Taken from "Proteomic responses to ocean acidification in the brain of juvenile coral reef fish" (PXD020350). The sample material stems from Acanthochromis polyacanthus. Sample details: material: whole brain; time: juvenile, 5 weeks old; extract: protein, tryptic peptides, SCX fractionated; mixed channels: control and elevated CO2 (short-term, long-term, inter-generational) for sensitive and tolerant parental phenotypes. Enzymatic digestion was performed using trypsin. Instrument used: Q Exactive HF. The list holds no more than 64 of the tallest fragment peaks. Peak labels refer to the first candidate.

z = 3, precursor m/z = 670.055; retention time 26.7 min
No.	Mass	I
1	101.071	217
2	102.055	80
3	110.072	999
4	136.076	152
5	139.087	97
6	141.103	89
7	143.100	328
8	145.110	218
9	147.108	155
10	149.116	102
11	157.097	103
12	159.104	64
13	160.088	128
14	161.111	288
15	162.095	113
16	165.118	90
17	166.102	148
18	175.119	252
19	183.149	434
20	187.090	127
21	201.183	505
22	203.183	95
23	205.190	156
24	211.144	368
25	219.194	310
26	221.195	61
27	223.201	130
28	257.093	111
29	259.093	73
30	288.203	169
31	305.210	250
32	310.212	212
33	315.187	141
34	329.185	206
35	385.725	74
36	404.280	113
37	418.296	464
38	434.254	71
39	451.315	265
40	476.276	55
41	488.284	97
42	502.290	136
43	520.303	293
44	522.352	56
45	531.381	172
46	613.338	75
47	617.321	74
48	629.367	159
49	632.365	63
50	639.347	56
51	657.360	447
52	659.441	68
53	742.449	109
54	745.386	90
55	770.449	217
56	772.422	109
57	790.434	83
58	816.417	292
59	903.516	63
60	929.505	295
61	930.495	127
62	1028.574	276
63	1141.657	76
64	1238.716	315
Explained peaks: 175.119 [y1 +R], 288.203 [y2 +L], 488.284 [y4 +AE], 617.321 [y5 +E], 745.386 [y6 +Q], 816.417 [y7 +A], 929.505 [y8 +I], 1028.574 [y9 +V], 1141.657 [y10 +I], 1238.716 [y11 +P], 520.303 [b3 +[iTRAQ8plex]-GGT], 657.360 [b4 +H], 329.185 [b4 2+], 770.449 [b5 +L], 385.725 [b5 2+], 434.254 [b6 2+ +P], 502.290 [b3-H2O], 639.347 [b4-H2O], 629.367 [a4], 742.449 [a5], 310.212 [internal PIV], 101.071 [Q immonium], 102.055 [E immonium], 110.072 [H immonium], 305.210 [whole tag]
Top candidate: [iTRAQ8plex]-GGTHLPIVIAQEAELR
Match confidence: confident
Intensity explained: 46% | Cleavages seen: 12 of 15 | Protein match: Phospholipid phosphatase-related protein type 3 (A0A3Q1GEP4) | Protein positions: 480-495 | Taxon: Acanthochromis polyacanthus | Order not fixed by the main ion series: G1-T3, A13-E14